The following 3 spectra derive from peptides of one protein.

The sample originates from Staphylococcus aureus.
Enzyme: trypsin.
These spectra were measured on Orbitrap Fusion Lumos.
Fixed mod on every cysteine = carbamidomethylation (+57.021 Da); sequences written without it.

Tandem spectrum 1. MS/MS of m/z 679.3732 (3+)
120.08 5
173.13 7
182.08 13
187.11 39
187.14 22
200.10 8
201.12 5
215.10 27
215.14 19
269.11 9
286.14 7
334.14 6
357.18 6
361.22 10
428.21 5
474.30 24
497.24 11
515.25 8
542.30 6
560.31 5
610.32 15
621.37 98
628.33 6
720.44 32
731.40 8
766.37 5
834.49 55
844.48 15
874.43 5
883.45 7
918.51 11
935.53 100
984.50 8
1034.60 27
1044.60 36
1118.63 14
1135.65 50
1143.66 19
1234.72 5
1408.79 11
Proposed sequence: DVAQTISSVTVTNVFIVSR (confident, 99%)
Peak annotations: 120.08 imm(F), 173.13 internal IS-CO, 187.11 a2, 200.10 internal AQ, 201.12 internal IS, 215.10 b2, 286.14 b3, 361.22 y3, 474.30 y4, 497.24 b5-H2O, 515.25 b5, 610.32 b6-H2O, 621.37 y5, 628.33 b6, 720.44 y6, 834.49 y7, 883.45 b9-H2O, 918.51 y8-NH3, 935.53 y8, 984.50 b10-H2O, 1034.60 y9, 1135.65 y10, 1234.72 y11, 1408.79 y13
Likely co-fragmented peptide: TLVSLLEDLNIK [z=2] - 215.14 b2, 731.40 y6, 844.48 y7, 1044.60 y9, 1143.66 y10

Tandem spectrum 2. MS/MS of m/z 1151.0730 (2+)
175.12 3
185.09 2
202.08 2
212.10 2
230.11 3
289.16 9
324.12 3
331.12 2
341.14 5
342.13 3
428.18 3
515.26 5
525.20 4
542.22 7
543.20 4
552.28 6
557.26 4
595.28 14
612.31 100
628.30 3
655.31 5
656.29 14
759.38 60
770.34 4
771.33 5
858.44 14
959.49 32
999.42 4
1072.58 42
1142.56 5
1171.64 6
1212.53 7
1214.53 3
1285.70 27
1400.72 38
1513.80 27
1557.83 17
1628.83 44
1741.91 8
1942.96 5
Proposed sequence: QTESNIDIDNVLTVFPPENR (confident, 99%)
Peak annotations: 175.12 y1, 202.08 internal SN, 212.10 b2-H2O, 230.11 b2, 289.16 y2, 341.14 b3-H2O, 342.13 b3-NH3, 428.18 b4-H2O, 515.26 y4, 542.22 b5-H2O, 543.20 b5-NH3, 595.28 y5-NH3, 612.31 y5, 655.31 b6-H2O, 656.29 b6-NH3, 759.38 y6, 770.34 b7-H2O, 858.44 y7, 959.49 y8, 999.42 b9-NH3, 1072.58 y9, 1142.56 prec-NH3(2+), 1171.64 y10, 1212.53 b11-NH3, 1285.70 y11, 1400.72 y12, 1513.80 y13, 1628.83 y14, 1741.91 y15

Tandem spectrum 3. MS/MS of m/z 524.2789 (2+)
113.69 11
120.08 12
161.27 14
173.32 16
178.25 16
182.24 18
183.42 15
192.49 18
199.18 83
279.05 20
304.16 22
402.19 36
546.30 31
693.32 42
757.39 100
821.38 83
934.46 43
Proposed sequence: IIQM(ox)LEER (confident, 99%)
Peak annotations: 199.18 a2, 304.16 y2, 402.19 y6-H2O(2+), 546.30 y4, 693.32 y5, 757.39 y6-CH4SO, 821.38 y6, 934.46 y7

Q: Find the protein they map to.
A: Global transcriptional regulator CodY (codY, P63843).

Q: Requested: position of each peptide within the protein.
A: DVAQTISSVTVTNVFIVSR (26-44), IIQMLEER (62-69), QTESNIDIDNVLTVFPPENR (84-103).

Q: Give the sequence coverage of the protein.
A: 47 of the 257 residues, or 18%.